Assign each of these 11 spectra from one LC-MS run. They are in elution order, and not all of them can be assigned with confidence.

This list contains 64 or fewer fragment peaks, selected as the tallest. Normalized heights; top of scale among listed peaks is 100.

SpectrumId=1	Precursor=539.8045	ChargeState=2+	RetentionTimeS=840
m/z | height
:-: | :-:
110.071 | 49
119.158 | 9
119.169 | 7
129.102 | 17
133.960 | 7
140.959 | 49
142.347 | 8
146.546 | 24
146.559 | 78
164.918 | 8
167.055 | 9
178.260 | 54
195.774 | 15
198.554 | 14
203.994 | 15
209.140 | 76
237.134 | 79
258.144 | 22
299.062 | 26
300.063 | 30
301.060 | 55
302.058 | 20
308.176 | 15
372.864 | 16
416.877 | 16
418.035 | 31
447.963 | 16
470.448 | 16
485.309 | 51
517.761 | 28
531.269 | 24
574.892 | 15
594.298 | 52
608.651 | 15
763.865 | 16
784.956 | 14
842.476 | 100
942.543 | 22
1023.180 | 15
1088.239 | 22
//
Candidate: HVASAQPIQK - fair, 65%; or something unlisted - speculative, 35%
Labelled peaks: immonium H (110.071), y1-H2O (129.102), a2 (209.140), b2 (237.134), y2-NH3 (258.144), b3 (308.176), y4 (485.309), b6 (594.298), y8 (842.476)

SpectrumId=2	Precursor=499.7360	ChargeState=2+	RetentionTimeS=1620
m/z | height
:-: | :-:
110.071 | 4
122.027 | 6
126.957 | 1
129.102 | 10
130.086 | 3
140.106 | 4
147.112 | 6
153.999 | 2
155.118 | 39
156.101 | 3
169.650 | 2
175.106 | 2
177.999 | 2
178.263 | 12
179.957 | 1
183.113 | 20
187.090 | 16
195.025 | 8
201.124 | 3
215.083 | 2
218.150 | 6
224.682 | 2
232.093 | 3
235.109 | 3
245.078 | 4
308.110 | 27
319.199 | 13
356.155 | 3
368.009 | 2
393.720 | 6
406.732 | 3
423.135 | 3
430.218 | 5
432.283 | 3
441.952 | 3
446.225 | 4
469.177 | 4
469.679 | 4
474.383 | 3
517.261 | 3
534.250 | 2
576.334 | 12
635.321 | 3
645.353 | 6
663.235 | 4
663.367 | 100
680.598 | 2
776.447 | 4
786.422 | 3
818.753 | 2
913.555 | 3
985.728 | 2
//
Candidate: no peptide assigned

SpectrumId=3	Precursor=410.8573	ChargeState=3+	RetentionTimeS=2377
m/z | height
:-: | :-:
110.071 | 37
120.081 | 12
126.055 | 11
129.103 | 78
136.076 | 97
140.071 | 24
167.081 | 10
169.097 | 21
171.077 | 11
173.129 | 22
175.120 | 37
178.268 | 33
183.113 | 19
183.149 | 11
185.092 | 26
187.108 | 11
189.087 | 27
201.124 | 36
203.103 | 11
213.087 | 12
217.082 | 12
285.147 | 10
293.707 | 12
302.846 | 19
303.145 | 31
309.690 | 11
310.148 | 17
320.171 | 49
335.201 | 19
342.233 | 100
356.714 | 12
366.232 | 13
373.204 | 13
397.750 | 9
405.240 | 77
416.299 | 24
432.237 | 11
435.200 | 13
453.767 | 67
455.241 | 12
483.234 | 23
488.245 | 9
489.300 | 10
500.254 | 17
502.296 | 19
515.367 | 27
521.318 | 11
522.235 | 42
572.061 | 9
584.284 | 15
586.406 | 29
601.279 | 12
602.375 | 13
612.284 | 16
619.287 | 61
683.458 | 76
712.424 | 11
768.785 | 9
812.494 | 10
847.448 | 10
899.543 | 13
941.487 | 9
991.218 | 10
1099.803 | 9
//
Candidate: YRYEPSREM - good, 95%
Theoretical neutral mass: 1229.5499 Da | Protein match: Serine incorporator 1 (SERINC1, Q9NRX5)
Labelled peaks: immonium Y (136.076), b2-NH3 (303.145), y5 2+ (310.148), b2 (320.171), y3 (435.200), a3 (455.241), b3 (483.234), y4 (522.235), a4 (584.284), y5-H2O (601.279), b4 (612.284), y5 (619.287)

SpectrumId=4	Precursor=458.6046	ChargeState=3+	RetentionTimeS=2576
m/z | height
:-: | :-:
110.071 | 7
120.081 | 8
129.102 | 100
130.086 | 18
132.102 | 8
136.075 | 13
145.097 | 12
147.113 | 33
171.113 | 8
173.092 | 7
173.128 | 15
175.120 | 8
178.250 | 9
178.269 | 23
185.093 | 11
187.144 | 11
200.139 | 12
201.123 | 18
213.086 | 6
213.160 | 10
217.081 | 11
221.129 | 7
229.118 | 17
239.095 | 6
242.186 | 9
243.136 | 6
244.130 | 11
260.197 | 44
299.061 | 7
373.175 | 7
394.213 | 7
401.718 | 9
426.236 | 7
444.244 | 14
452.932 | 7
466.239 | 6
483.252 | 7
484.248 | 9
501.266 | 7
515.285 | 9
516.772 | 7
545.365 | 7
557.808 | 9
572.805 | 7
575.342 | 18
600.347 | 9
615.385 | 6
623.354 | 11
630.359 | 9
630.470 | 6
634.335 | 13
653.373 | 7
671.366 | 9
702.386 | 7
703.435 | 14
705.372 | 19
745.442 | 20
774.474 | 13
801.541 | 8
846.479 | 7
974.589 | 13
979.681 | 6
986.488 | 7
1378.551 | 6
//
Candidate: KDGVTVAKSIDLK - firm, 99%
Theoretical neutral mass: 1372.7926 Da | Protein match: 60 kDa heat shock protein, mitochondrial (HSPD1, P10809)
Labelled peaks: y1-H2O (129.102), y1-NH3 (130.086), y1 (147.113), y2-H2O (242.186), b2 (244.130), y2 (260.197), int(DGVT) (373.175), int(KSID) (444.244), p-NH3 3+ (452.932), b5-H2O (483.252), b5-NH3 (484.248), b5 (501.266), b11 2+ (557.808), y5 (575.342), y12 2+ (623.354), b7-H2O (653.373), b7 (671.366), y6 (703.435), y7 (774.474), y9 (974.589)

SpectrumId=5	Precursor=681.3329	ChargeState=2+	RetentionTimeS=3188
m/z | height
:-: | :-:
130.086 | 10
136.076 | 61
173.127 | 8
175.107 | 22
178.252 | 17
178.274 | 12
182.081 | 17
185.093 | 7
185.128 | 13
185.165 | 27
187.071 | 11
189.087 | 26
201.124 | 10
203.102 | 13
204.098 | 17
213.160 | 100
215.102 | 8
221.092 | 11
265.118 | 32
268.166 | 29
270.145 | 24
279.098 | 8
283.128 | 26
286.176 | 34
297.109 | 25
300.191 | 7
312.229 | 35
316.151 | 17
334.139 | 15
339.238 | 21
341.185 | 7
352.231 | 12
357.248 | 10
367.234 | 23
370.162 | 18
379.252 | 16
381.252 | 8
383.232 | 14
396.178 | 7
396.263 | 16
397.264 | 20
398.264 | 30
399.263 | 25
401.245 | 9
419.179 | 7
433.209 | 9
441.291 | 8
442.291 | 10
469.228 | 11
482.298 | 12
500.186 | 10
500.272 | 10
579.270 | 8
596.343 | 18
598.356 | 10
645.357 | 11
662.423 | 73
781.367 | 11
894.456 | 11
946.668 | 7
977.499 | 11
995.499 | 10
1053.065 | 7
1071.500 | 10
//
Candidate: TTDTYKAITYNA - good, 95%
Theoretical neutral mass: 1360.6511 Da | Protein match: Transmembrane protein 70, mitochondrial (TMEM70, Q9BUB7)
Labelled peaks: immonium Y (136.076), a2 (175.107), b2-H2O (185.093), y2-NH3 (187.071), b2 (203.102), y2 (204.098), b4 (419.179), b7 (781.367), b8 (894.456), b9-H2O (977.499), b9 (995.499)

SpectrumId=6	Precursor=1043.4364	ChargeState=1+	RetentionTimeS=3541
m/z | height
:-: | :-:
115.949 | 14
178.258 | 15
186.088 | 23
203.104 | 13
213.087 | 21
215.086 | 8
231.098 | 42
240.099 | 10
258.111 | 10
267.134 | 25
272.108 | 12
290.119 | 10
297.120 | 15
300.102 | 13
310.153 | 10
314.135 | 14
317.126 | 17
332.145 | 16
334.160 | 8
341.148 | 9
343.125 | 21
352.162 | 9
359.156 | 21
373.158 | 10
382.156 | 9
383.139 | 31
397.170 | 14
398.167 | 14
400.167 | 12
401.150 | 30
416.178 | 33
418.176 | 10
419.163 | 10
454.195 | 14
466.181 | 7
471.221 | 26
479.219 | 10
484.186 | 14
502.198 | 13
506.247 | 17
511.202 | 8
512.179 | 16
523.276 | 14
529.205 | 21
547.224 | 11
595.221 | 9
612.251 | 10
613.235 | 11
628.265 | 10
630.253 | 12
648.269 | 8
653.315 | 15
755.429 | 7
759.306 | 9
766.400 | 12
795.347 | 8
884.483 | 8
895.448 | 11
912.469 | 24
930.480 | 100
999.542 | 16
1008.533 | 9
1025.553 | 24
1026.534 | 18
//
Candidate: TEQGMTETF - good, 95%
Theoretical neutral mass: 1042.4277 Da | Protein match: RNA-splicing ligase RtcB homolog (RTCB, Q9Y3I0)
Labelled peaks: a2 (203.104), b2 (231.098), y2 (267.134), int(GMT-H2O) (272.108), int(GMT) (290.119), int(TET-H2O) (314.135), int(QGM) (317.126), int(TET) (332.145), b3 (359.156), b4-H2O (398.167), b4 (416.178), int(QGMT) (418.176), int(GMTE) (419.163), y4-H2O (479.219), b5-H2O (529.205), b5 (547.224), y5 (628.265), b6-H2O (630.253), b6 (648.269)

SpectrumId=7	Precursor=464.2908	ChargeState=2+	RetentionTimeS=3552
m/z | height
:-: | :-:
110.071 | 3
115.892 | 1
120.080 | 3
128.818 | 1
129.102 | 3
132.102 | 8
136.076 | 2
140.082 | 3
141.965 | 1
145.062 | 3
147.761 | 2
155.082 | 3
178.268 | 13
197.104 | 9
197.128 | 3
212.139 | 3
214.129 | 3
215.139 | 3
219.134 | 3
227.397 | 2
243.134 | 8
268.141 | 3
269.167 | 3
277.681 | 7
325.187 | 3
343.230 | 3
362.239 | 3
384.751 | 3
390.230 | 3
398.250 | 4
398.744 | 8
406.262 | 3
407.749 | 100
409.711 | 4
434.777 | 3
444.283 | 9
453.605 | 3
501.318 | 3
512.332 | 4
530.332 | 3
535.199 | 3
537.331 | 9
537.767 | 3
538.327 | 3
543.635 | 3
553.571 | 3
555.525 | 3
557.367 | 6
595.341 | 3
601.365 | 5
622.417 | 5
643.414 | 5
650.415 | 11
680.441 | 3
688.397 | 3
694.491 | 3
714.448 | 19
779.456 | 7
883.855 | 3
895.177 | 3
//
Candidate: no confident match

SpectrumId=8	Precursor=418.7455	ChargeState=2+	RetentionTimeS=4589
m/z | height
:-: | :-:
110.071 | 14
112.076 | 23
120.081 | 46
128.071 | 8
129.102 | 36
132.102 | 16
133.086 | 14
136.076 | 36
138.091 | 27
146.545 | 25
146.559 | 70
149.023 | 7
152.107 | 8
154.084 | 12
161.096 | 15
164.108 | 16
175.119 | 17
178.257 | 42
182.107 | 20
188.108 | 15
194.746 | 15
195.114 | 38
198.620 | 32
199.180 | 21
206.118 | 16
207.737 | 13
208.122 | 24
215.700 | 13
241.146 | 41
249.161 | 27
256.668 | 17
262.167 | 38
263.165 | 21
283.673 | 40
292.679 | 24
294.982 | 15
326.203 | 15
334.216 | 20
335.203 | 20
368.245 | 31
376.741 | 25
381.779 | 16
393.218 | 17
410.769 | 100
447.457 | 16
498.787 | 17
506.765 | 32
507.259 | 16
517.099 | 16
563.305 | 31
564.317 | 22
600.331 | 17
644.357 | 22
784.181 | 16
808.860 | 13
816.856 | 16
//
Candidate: unknown

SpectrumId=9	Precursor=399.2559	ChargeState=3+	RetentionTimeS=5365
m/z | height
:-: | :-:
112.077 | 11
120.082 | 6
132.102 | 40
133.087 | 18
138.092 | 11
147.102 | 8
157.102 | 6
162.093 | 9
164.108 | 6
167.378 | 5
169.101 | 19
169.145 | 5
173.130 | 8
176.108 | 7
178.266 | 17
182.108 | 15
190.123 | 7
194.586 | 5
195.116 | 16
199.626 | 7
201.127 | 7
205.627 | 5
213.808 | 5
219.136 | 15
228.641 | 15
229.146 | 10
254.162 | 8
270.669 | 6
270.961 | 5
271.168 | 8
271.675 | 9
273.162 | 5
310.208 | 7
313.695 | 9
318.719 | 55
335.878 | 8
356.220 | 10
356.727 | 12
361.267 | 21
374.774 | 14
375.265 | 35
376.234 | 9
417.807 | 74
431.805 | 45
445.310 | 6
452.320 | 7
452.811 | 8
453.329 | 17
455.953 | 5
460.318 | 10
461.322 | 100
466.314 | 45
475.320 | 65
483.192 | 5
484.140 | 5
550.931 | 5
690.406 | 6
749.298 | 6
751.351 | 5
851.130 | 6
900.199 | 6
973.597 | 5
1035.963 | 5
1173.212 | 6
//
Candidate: unknown

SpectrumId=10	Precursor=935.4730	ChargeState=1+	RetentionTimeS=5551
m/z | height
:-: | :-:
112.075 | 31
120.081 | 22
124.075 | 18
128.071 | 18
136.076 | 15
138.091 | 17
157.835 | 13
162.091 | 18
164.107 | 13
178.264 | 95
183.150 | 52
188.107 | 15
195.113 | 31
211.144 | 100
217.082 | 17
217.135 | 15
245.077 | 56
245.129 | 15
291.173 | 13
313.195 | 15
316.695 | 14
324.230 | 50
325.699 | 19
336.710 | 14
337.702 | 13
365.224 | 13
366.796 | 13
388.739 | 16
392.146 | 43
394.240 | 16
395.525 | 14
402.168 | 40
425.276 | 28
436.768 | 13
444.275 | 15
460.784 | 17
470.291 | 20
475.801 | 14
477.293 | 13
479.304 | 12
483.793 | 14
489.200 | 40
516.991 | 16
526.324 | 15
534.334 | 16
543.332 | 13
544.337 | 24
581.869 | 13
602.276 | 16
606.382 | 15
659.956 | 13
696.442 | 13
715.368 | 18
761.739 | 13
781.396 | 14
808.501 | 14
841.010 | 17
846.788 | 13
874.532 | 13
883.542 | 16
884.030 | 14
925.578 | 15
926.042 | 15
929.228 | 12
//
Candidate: DEFPLLTT - good, 90%
Theoretical neutral mass: 934.4648 Da | Protein match: Thymidylate synthase (TYMS, P04818)
Labelled peaks: immonium F (120.081), a2 (217.082), b2 (245.077), b3 (392.146), b4 (489.200), y5-H2O (526.324), y5 (544.337), b5 (602.276), b6 (715.368)

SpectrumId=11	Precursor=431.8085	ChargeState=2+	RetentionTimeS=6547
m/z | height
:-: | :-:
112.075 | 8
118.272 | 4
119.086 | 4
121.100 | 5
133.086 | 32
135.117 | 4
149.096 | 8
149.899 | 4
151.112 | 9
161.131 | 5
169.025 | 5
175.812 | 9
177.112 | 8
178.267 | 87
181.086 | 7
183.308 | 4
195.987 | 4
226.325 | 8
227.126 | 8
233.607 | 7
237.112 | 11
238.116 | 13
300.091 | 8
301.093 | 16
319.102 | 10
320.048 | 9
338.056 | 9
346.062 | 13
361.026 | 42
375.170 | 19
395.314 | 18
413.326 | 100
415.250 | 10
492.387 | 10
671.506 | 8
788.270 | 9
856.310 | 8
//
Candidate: none found

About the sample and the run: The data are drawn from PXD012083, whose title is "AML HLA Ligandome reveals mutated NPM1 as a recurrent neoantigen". The sample was prepared from Homo sapiens. Conditions of this sample: clinical group: acute myeloid leukemia; extract: HLA-bound peptides (immunoprecipitation). These are peptides measured without any protease digest. Frag. method: HCD.